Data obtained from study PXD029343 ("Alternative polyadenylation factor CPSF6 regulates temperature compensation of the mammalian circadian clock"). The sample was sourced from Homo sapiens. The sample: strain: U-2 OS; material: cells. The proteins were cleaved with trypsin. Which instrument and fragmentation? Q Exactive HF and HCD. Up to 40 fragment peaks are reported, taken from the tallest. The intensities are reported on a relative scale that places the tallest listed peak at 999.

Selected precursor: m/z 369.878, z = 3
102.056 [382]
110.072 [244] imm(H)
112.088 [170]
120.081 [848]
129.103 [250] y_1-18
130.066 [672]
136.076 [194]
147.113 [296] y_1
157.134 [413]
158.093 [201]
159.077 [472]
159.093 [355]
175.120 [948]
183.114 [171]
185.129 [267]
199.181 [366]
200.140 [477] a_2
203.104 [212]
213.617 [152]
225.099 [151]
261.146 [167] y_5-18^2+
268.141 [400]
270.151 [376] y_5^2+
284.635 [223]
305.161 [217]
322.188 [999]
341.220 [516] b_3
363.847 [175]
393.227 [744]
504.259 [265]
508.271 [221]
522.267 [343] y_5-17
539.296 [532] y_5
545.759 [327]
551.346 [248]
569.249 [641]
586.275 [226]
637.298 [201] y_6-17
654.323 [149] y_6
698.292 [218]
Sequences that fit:
1. NLLLDPASHK | 0.90
Modified residues: none
Molecular formula: C49H82N14O15
Theoretical neutral mass: 1106.6084 Da
Explained intensity: 25%
Bond coverage: 4 of 9
From protein: Microtubule-associated protein 1S (MAP1S, Q66K74)
Location: 104-113
Measured neutral mass: 1106.612 Da
Stretches of unproven order: N1-L3, P6-H9